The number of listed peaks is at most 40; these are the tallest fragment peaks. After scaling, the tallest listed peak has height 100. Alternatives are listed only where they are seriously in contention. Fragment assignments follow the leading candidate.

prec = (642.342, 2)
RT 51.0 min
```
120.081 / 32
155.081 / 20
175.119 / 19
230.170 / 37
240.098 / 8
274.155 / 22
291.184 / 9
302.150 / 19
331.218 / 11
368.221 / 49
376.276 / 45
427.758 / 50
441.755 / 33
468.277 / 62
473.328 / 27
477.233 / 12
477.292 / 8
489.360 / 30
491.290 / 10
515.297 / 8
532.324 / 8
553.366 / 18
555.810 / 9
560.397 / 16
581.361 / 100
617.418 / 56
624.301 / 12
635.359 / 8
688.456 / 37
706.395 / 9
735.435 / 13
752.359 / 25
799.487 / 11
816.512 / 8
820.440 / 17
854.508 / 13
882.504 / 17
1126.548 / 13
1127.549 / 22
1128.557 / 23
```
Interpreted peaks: Imm-F at 120.08; y1 at 175.12; intact tag at 230.17; b2 at 477.23; y4-NH3 at 515.30; y4 at 532.32; b3 at 624.30; b4 at 752.36
Match: [+229.1629]-SC[+57.0215]FQPLFR, probable
Theoretical neutral mass: 1282.6695 Da
Explained intensity: 16%
Backbone bonds with an ion: 4 of 7
Precursor neutral mass: 1282.669 Da
Likely also present: [+229.1629]-THLPGFVEQAGALK[+229.1629] (3+, m/z 642.71): y1 at 376.28; b2 at 468.28; y2 at 489.36; y3 at 560.40; b3 at 581.36; y4 at 617.42; y5 at 688.46; b5 at 735.44; y6 at 816.51; b6 at 882.50

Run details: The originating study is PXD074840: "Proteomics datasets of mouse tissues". The sample derives from Mus musculus. Conditions of this sample: strain: C57BL/6N; sex: male and female mixed in TMT set. Digestion protease: trypsin. The peptide ions were fragmented by HCD; the mass spectrometer was Orbitrap Exploris 240.